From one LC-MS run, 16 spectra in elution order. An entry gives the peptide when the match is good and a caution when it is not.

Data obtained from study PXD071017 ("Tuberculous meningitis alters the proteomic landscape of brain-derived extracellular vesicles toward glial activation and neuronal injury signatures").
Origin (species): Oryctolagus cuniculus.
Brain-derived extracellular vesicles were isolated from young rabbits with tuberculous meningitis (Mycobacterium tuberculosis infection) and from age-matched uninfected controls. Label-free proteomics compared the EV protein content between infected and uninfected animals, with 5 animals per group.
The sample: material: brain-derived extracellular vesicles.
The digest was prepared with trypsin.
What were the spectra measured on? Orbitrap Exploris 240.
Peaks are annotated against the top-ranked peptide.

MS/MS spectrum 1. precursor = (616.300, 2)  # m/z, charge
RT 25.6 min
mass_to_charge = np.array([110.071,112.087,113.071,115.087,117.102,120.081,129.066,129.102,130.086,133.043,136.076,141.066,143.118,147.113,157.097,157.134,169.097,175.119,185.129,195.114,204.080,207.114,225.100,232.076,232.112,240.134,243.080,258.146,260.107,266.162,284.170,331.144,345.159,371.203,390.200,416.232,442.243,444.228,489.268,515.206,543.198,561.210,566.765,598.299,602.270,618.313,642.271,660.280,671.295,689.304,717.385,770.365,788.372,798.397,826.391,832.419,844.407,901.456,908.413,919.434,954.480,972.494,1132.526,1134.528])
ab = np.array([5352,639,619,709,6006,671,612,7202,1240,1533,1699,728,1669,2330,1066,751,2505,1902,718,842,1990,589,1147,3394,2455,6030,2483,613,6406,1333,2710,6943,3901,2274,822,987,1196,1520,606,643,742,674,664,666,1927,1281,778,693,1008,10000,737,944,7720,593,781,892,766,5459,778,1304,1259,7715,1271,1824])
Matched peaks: 147.113 is y1 +K, 284.170 is y2 +H, 371.203 is y3 +S, 442.243 is y4 +A, 602.270 is y5 +C[+57.0215], 689.304 is y6 +S, 345.159 is y6(2+), 788.372 is y7 +V, 901.456 is y8 +L, 972.494 is y9 +A, 1132.526 is y10 +C[+57.0215], 566.765 is y10(2+), 260.107 is b2 +VC[+57.0215], 331.144 is b3 +A, 444.228 is b4 +L, 129.102 is y1-H2O, 130.086 is y1-NH3, 266.162 is y2-H2O, 671.295 is y6-H2O, 770.365 is y7-H2O, 954.480 is y9-H2O, 232.112 is a2, 416.232 is a4, 157.134 is internal AL-CO, 185.129 is internal AL, 204.080 is internal C[+57.0215]A-CO, 225.100 is internal SH, 232.076 is internal C[+57.0215]A, 110.071 is Imm-H, 133.043 is Imm-C(cam)
Call: VC[+57.0215]ALVSC[+57.0215]ASHK - 0.99
Matched intensity: 68%; Residues the ladder does not order: none

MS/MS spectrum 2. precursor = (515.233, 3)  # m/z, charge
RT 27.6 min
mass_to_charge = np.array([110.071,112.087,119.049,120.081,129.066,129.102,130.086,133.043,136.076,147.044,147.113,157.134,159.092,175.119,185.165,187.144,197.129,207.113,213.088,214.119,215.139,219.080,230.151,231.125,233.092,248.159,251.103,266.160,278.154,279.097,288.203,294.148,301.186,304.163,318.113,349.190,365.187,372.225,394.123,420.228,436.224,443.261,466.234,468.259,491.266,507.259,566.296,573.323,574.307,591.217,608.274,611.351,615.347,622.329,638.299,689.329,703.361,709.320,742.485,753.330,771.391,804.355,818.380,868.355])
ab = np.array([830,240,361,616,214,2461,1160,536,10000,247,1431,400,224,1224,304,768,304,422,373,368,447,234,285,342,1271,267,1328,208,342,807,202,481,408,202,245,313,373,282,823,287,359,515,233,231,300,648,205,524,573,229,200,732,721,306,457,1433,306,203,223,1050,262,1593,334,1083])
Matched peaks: 147.113 is y1 +K, 248.159 is y2 +T, 573.323 is y5 +PDL, 266.160 is b2 +KH, 129.102 is y1-H2O, 130.086 is y1-NH3, 230.151 is y2-H2O, 110.071 is Imm-H, 133.043 is Imm-C(cam), 159.092 is Imm-W
Call: KHWEDC[+57.0215]DPDLTK - 0.90
Matched intensity: 18%; Residues the ladder does not order: K1-H2, W3-D7, P8-L10

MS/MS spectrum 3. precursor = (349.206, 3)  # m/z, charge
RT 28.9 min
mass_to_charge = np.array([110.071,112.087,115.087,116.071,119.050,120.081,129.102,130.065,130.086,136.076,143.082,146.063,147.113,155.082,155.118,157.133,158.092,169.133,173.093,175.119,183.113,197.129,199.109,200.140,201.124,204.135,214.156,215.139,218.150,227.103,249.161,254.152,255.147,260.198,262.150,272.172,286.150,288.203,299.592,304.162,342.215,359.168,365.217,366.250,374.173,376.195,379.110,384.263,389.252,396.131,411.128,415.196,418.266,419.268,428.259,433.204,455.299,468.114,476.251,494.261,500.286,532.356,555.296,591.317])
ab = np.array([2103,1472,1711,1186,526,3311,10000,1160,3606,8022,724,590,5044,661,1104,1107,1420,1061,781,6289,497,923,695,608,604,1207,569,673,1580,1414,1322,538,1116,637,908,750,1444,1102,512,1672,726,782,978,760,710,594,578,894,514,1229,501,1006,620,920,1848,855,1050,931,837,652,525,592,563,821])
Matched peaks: 147.113 is y1 +K, 218.150 is y2 +A, 365.217 is y3 +F, 183.113 is y3(2+), 494.261 is y4 +E, 591.317 is y5 +P, 143.082 is b2 +AA, 384.263 is b4 +KL, 455.299 is b5 +A, 129.102 is y1-H2O, 130.086 is y1-NH3, 200.140 is y2-H2O, 201.124 is y2-NH3, 476.251 is y4-H2O, 254.152 is b3-NH3, 366.250 is b4-H2O, 115.087 is a2, 374.173 is internal PEF, 120.081 is Imm-F
Call: AAKLAPEFAK - 0.99
Matched intensity: 39%; Residues the ladder does not order: K3-L4

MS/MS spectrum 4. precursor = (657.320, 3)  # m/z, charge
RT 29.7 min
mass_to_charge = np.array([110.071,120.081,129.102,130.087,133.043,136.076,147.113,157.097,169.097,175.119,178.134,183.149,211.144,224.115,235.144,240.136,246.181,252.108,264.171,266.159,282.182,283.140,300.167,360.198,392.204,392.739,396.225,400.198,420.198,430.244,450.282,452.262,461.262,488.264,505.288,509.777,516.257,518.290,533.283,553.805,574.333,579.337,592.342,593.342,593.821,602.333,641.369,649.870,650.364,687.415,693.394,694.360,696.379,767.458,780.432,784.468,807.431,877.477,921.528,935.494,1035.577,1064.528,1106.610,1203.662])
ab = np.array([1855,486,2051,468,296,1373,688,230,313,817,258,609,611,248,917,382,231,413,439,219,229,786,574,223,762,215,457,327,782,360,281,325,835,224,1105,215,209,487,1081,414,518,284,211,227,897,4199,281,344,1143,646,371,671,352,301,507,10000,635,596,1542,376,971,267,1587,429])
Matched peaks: 147.113 is y1 +K, 246.181 is y2 +V, 592.342 is y5 +AFQ, 693.394 is y6 +T, 780.432 is y7 +S, 877.477 is y8 +P, 400.198 is b3 +YVH, 129.102 is y1-H2O, 130.087 is y1-NH3, 235.144 is a2, 110.071 is Imm-H, 120.081 is Imm-F, 136.076 is Imm-Y
Call: YVHKDESM[+15.9949]SPSTAFQVK - 0.90
Matched intensity: 20%; Residues the ladder does not order: Y1-H3, K4-S9, A13-Q15

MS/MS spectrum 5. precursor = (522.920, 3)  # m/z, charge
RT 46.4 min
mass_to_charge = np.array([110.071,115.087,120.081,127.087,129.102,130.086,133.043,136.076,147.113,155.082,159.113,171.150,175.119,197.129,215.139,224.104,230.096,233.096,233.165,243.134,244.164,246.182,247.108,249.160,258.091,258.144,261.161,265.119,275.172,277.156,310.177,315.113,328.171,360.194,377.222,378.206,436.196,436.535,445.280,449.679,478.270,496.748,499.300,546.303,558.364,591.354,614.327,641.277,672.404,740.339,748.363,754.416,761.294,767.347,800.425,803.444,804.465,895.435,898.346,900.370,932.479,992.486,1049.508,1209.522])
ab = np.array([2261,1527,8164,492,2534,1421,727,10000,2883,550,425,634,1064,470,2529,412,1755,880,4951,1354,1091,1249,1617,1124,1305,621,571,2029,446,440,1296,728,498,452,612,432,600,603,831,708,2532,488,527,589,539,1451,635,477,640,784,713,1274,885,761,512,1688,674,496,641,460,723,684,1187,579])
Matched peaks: 147.113 is y1 +K, 310.177 is y2 +Y, 546.303 is y4 +HV, 748.363 is y6 +SD, 895.435 is y7 +F, 992.486 is y8 +P, 496.748 is y8(2+), 1049.508 is y9 +G, 261.161 is b2 +FI, 129.102 is y1-H2O, 130.086 is y1-NH3, 233.165 is a2, 127.087 is internal GP-CO, 155.082 is internal GP, 230.096 is internal PC[+57.0215]-CO, 258.091 is internal PC[+57.0215], 315.113 is internal PC[+57.0215]G, 110.071 is Imm-H, 120.081 is Imm-F, 133.043 is Imm-C(cam), 136.076 is Imm-Y
Call: FIPC[+57.0215]GPFSDHVYK - 0.99
Matched intensity: 53%; Residues the ladder does not order: F1-I2, P3-C4, S8-D9, H10-V11
Probable second peptide in the scan: EYYITMVK (2+, m/z 523.76): 246.182 is y2, 377.222 is y3, 478.270 is y4, 591.354 is y5, 754.416 is y6

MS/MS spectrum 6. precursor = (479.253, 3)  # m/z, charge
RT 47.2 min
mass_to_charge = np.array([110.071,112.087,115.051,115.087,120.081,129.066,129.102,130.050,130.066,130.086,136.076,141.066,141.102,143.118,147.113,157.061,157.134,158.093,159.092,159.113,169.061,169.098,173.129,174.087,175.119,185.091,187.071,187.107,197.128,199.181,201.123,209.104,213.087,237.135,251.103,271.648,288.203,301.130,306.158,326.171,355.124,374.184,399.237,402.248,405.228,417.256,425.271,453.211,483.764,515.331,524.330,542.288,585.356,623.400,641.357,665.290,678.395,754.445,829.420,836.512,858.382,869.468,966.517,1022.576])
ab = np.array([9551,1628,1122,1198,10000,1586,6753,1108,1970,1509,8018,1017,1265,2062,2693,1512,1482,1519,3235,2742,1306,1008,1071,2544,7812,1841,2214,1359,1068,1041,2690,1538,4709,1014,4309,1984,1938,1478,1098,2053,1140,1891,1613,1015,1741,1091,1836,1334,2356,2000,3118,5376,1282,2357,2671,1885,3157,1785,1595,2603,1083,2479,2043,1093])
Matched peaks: 175.119 is y1 +R, 524.330 is y4 +VLH, 623.400 is y5 +V, 836.512 is y8 +GGV, 158.093 is y1-NH3, 174.087 is a2, 301.130 is internal WGG, 110.071 is Imm-H, 112.087 is Imm-R-NH3, 159.092 is Imm-W
Call: NSPDWGGVVVLHR - 0.90
Matched intensity: 23%; Residues the ladder does not order: N1-W5, G6-V8, V10-H12

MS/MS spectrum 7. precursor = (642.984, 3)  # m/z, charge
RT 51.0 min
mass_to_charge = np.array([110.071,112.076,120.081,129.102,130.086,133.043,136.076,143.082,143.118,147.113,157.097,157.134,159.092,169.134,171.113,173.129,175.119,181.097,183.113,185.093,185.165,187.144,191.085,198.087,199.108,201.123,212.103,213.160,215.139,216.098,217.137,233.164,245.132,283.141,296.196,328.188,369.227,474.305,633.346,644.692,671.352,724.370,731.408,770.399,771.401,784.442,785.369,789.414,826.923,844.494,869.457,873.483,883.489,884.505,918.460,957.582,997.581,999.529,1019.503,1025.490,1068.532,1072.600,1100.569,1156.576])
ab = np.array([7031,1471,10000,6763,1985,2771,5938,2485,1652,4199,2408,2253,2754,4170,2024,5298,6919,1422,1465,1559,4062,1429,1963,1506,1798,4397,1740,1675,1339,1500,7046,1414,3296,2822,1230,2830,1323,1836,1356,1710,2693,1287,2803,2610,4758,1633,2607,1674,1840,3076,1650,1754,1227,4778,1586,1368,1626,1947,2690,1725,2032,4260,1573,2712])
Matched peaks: 175.119 is y1 +R, 474.305 is y4 +VSL, 789.414 is y7 +AED, 918.460 is y8 +E, 1019.503 is y9 +T, 785.369 is y14(2+), 245.132 is b2 +IM, 217.137 is a2, 283.141 is internal PNA, 110.071 is Imm-H
Call: IMLPNAMHTEAEDVSLR - 0.99
Matched intensity: 21%; Residues the ladder does not order: I1-M2, P4-H8, A11-D13, V14-L16

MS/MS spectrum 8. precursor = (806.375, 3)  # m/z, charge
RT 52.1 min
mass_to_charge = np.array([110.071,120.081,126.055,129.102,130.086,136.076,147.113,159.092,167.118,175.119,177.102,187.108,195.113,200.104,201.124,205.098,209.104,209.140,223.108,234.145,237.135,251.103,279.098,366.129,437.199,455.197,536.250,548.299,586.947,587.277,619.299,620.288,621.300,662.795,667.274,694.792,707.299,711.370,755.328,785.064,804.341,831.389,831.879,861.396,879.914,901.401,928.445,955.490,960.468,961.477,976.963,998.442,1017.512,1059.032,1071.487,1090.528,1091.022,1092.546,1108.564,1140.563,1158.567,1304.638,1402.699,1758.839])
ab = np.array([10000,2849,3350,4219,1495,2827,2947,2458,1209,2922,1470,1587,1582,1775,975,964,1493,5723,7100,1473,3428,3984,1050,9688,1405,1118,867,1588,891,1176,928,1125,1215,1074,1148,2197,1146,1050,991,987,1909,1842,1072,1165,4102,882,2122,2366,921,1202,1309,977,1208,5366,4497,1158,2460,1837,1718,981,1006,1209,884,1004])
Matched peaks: nothing assigned
Call: none found

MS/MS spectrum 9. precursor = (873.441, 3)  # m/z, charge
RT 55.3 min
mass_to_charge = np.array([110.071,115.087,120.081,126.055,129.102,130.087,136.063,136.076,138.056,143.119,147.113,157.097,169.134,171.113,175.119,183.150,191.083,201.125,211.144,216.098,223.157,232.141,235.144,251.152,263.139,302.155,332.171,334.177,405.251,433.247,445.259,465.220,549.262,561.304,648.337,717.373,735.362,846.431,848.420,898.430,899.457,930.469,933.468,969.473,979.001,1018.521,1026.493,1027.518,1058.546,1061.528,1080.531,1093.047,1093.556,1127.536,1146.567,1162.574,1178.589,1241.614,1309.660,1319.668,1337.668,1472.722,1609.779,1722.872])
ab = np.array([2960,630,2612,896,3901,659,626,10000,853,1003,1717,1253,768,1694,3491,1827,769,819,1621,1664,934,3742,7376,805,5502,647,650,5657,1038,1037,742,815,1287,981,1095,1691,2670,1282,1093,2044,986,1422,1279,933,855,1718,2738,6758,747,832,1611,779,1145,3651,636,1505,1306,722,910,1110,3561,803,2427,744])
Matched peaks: nothing assigned
Call: unidentified

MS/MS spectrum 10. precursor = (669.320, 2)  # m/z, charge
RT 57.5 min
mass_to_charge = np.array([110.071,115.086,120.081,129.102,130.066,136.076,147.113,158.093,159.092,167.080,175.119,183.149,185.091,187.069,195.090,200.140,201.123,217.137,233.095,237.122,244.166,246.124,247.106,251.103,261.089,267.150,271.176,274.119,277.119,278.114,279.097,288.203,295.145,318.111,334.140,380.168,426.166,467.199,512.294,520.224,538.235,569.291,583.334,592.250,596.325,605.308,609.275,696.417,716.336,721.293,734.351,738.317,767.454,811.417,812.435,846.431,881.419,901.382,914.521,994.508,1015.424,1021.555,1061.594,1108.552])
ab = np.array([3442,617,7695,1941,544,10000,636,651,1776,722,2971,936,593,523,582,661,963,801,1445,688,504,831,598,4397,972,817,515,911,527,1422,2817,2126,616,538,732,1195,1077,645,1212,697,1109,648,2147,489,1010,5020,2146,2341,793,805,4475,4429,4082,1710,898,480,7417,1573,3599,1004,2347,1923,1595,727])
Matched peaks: nothing assigned
Call: no peptide assigned

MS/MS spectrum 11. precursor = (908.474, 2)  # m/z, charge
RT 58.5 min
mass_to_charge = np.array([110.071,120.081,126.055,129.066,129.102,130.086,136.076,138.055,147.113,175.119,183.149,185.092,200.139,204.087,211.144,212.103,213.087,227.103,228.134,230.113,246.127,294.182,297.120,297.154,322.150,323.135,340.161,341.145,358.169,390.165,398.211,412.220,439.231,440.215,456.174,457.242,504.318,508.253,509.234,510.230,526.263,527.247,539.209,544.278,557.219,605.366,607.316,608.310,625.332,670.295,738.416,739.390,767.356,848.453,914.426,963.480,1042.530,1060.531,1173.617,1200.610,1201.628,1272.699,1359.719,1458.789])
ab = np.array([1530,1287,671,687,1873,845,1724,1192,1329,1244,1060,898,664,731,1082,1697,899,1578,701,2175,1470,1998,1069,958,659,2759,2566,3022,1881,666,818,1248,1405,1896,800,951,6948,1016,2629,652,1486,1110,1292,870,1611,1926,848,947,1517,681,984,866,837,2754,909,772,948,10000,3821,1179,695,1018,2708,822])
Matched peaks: 147.113 is y1 +K, 294.182 is y2 +F, 504.318 is y4 +PL, 605.366 is y5 +T, 848.453 is y8 +GGE, 963.480 is y9 +D, 1060.531 is y10 +P, 1173.617 is y11 +L, 1359.719 is y13 +SV, 1458.789 is y14 +V, 230.113 is b2 +QT, 358.169 is b3 +Q, 457.242 is b4 +V, 544.278 is b5 +S, 129.102 is y1-H2O, 130.086 is y1-NH3, 1042.530 is y10-H2O, 212.103 is b2-H2O, 213.087 is b2-NH3, 340.161 is b3-H2O, 341.145 is b3-NH3, 439.231 is b4-H2O, 440.215 is b4-NH3, 526.263 is b5-H2O, 527.247 is b5-NH3, 625.332 is b6-H2O, 738.416 is b7-H2O, 183.149 is internal LP-CO, 200.139 is internal QV-CO, 211.144 is internal LP, 228.134 is internal QV, 456.174 is internal PDGGE, 557.219 is internal PDGGET, 120.081 is Imm-F
Call: QTQVSVLPDGGETPLFK - 0.99
Matched intensity: 66%; Residues the ladder does not order: Q1-T2, G10-E12, P14-L15

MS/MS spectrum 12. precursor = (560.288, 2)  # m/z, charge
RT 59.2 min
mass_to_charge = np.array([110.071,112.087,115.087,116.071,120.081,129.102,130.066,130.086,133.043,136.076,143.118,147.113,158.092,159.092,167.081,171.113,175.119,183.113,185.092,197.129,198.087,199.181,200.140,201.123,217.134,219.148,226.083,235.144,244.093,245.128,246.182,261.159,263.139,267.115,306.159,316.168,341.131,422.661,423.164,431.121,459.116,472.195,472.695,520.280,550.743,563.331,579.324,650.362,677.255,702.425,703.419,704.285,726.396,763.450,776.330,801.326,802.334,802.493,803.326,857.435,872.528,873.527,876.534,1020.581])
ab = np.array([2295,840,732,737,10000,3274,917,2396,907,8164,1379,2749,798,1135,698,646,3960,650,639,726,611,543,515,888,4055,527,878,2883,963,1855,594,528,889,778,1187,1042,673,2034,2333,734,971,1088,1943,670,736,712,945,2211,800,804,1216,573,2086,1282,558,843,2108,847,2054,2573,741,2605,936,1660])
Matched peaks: 175.119 is y1 +R, 563.331 is y4 +QLF, 726.396 is y5 +Y, 857.435 is y6 +M, 263.139 is b2 +VY, 158.092 is y1-NH3, 245.128 is b2-H2O, 235.144 is a2, 112.087 is Imm-R-NH3, 120.081 is Imm-F, 136.076 is Imm-Y
Call: VYMYQLFR - 0.99
Matched intensity: 35%; Residues the ladder does not order: V1-Y2, Q5-F7
Probable second peptide in the scan: QDLLAYLQR (2+, m/z 560.31): 244.093 is b2, 579.324 is y4, 650.362 is y5, 763.450 is y6, 876.534 is y7

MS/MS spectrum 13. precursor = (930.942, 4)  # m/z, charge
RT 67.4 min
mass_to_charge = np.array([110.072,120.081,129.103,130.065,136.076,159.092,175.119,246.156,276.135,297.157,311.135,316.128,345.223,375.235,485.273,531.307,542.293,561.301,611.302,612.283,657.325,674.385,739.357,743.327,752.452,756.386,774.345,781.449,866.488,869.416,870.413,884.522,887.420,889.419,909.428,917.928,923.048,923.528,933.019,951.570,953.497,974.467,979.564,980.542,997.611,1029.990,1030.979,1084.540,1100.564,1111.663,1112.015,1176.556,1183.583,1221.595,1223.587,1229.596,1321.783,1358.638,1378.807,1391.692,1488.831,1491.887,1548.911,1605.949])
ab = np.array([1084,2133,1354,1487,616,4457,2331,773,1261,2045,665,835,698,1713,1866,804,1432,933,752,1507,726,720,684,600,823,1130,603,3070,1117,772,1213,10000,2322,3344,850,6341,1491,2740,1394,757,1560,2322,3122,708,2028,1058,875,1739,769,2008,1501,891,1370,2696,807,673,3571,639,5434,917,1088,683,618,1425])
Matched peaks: 175.119 is y1 +R, 246.156 is y2 +A, 345.223 is y3 +V, 531.307 is y4 +W, 781.449 is y6 +HL, 953.497 is y8 +GD, 1084.540 is y9 +M, 1221.595 is y10 +H, 611.302 is y10(2+), 1391.692 is y12 +GI, 889.419 is y15(2+) +PC[+57.0215]E, 917.928 is y16(2+) +G, 612.283 is y16(3+), 974.467 is y17(2+) +I, 1112.015 is y19(2+) +FQ, 1176.556 is y20(2+) +E, 657.325 is b7, 756.386 is b8 +V, 887.420 is b9 +M, 1183.583 is b12 +PAQ, 909.428 is y16-NH3(2+), 1029.990 is y18-NH3(2+), 739.357 is b8-NH3, 869.416 is b9-H2O, 870.413 is b9-NH3, 276.135 is internal FQ, 297.157 is internal PAQ, 316.128 is internal WE, 110.072 is Imm-H, 120.081 is Imm-F, 159.092 is Imm-W
Call: IAGTNAEVMPAQWEFQIGPC[+57.0215]EGIHMGDHLWVAR - 0.99
Matched intensity: 49%; Residues the ladder does not order: I1-E7, P10-Q12, F15-Q16, P19-E21, G22-I23, G26-D27, H28-L29

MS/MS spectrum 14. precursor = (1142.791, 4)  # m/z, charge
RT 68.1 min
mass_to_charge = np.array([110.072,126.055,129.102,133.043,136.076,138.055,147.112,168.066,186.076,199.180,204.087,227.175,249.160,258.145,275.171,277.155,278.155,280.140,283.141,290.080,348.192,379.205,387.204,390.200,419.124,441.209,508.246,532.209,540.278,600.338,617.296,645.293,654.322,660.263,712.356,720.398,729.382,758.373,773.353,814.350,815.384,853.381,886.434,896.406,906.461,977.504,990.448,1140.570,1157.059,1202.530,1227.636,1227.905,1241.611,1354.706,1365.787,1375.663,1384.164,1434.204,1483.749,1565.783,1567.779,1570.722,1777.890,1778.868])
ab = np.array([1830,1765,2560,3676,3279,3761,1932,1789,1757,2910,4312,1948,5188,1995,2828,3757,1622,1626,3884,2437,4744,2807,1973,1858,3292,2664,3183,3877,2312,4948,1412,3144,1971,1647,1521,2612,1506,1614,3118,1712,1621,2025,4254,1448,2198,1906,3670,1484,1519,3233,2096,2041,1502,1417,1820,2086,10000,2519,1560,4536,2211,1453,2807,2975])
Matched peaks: nothing assigned
Call: none found
Seems to contain ions of: YIAIASTTVETAEPEKEVEPALELLEPIDQK (3+, m/z 1142.93): 147.112 is y1, 275.171 is y2, 277.155 is b2, 348.192 is b3, 390.200 is y3, 600.338 is y5, 720.398 is b7, 729.382 is y6

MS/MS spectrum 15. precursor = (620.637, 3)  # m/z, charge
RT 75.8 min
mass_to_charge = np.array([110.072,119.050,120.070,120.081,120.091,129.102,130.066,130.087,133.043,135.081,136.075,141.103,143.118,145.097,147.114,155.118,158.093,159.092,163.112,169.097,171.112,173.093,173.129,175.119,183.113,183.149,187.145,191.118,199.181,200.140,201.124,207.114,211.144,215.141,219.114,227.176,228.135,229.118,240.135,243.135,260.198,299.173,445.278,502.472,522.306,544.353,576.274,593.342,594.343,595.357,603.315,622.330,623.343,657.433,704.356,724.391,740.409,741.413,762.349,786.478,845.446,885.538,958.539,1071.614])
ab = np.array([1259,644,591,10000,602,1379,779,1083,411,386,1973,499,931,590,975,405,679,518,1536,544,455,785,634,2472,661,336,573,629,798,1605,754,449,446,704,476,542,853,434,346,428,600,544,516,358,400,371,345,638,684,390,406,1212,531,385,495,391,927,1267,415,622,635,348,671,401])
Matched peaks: nothing assigned
Call: no peptide assigned

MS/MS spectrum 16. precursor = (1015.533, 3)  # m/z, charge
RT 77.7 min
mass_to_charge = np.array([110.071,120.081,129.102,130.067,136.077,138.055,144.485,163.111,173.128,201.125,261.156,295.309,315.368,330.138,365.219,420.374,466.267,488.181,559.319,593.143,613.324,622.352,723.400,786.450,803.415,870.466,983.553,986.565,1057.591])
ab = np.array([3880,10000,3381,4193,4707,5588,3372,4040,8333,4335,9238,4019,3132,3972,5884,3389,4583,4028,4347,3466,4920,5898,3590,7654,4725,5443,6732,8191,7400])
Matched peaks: nothing assigned
Call: none found
Seems to contain ions of: TVPPAVTGVTFLSGGQSEEEASINLNAINK (3+, m/z 1015.19): 201.125 is b2, 261.156 is y2, 466.267 is b5, 559.319 is y5, 723.400 is b8, 786.450 is y7, 986.565 is y9